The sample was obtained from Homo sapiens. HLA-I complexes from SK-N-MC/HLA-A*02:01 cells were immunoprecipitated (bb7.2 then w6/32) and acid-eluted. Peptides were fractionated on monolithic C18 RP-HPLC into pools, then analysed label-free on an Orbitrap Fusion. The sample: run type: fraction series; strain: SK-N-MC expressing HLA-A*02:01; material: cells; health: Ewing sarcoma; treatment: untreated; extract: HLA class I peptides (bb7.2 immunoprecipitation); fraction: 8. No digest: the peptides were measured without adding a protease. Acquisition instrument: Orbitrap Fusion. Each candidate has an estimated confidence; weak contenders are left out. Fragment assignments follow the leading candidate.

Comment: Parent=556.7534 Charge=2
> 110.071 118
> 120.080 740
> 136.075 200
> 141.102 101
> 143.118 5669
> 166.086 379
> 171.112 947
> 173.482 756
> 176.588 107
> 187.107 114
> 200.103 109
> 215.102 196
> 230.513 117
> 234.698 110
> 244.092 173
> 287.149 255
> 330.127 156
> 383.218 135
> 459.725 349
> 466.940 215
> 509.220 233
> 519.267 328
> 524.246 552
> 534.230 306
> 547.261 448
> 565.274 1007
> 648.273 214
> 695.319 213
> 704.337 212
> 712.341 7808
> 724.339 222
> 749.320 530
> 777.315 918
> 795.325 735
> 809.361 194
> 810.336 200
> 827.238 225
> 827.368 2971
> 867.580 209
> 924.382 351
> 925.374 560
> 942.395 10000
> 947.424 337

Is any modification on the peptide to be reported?
No modification to report.

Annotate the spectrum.
166.086 = y(1) +F, 565.274 = y(4) +RNE, 712.341 = y(5) +F, 827.368 = y(6) +D, 942.395 = y(7) +D, 171.112 = b(2) +AV, 704.337 = b(6), 947.424 = b(8) +NE, 547.261 = y(4)-H2O, 695.319 = y(5)-NH3, 809.361 = y(6)-H2O, 810.336 = y(6)-NH3, 924.382 = y(7)-H2O, 925.374 = y(7)-NH3, 143.118 = a(2), 187.107 = int(VD-CO), 215.102 = int(VD), 244.092 = int(NE), 330.127 = int(VDD), 534.230 = int(DDFR), 120.080 = F immonium

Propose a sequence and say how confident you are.
AVDDFRNEF
P(correct): 99%
Close rivals: nothing close

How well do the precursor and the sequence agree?
Calculated m/z: 556.7540; error: -1.1 ppm.